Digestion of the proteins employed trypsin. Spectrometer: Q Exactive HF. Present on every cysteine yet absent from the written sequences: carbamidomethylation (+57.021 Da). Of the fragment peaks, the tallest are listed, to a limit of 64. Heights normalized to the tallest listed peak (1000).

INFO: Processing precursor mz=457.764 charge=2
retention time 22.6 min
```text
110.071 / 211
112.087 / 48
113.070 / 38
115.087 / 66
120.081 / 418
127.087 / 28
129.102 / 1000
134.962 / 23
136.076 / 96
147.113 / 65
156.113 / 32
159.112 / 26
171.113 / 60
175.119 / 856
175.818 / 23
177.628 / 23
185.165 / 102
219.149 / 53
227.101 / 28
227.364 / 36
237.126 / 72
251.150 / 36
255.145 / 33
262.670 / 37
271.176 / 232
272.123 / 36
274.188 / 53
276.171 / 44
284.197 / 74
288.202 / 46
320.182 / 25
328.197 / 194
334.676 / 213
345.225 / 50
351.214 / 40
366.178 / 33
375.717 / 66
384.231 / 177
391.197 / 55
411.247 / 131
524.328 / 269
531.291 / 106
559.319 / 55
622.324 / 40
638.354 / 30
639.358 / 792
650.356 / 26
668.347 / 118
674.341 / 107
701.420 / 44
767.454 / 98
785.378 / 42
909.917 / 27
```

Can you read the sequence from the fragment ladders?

A neutral mass of 913.513 Da follows from the precursor at m/z 457.764 with charge 2+.

For the y series, read from the C-terminus and start from water plus a proton (19.018):
y1 175.119: +156.101 = R
y2 274.188: +99.069 = V
y3 411.247: +137.059 = H
y4 524.328: +113.081 = L/I
y5 639.358: +115.030 = D
y6 767.454: +128.096 = K
Beyond the last y ion, up to the whole peptide (MH+): 147.07 = F

b fragments, read from the N-terminus, starting with one proton (1.007):
b2 276.171: +275.164 = a gap that fits F + K (order open)
b3 391.197: +115.026 = D

So the match is FKDIHVR, and its mass works out to 913.513 Da. The steps do not tell L from I, so the letters chosen there are not shown by the ladders.

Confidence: very high, 99%
Ion assignments:
| m/z | ion |
|---|---|
| 175.119 | y(1) |
| 639.358 | y(5) |
| 120.081 | imm. F |
| 524.328 | y(4) |
| 110.071 | imm. H |
| 384.231 | y(6)^2+ |
| 411.247 | y(3) |
| 767.454 | y(6) |
| 375.717 | y(6)-17^2+ |
| 391.197 | b(3) |
| 274.188 | y(2) |
| 112.087 | imm. R-17 |
| 276.171 | b(2) |
| 262.670 | y(4)^2+ |
| 251.150 | int. IH |
| 366.178 | int. DIH |
| 320.182 | y(5)^2+ |